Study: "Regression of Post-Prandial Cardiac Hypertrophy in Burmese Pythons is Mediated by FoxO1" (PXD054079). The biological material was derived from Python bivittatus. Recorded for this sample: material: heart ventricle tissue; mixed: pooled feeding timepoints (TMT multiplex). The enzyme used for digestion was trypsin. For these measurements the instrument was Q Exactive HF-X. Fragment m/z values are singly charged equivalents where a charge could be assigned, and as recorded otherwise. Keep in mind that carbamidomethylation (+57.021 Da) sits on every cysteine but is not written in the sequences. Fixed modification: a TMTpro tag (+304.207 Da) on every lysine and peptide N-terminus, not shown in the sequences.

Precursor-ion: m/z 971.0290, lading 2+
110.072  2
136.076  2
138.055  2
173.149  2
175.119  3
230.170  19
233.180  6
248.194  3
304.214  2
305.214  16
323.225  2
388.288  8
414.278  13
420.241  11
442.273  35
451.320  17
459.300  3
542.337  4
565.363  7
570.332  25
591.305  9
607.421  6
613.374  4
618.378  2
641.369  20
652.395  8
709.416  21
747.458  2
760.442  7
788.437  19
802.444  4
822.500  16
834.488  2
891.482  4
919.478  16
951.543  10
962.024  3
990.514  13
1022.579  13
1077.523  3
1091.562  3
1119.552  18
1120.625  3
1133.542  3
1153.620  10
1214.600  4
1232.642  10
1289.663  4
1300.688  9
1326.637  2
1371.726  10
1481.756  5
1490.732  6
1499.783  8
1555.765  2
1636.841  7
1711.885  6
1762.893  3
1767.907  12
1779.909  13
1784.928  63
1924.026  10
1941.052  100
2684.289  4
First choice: HQAFMAELGSNK - 0.99
Mods: only the fixed ones; Monoisotopic mass: 1940.0435 Da; Mass error: -0.0 ppm; Explained intensity: 66%; Backbone bonds with an ion: 11 of 11; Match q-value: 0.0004; Protein: Spectrin beta chain (LOC103066834, A0A9F2N7W4); Position in protein: 1316-1327; Organism: Python bivittatus; Observed mass: 1940.043 Da
Assigned peaks: 451.320 -> y1 | 565.363 -> y2 | 652.395 -> y3 | 709.416 -> y4 | 822.500 -> y5 | 951.543 -> y6 | 1022.579 -> y7 | 1153.620 -> y8 | 1300.688 -> y9 | 1371.726 -> y10 | 1499.783 -> y11 | 442.273 -> b1 | 570.332 -> b2 | 641.369 -> b3 | 788.437 -> b4 | 919.478 -> b5 | 990.514 -> b6 | 1119.552 -> b7 | 1232.642 -> b8 | 1289.663 -> b9 | 1490.732 -> b11 | 414.278 -> a1 | 542.337 -> a2 | 613.374 -> a3 | 760.442 -> a4 | 891.482 -> a5 | 1091.562 -> a7 | 962.024 -> precursor-H2O^2 | 1941.052 -> precursor | 110.072 -> Imm-H | 305.214 -> cleaved tag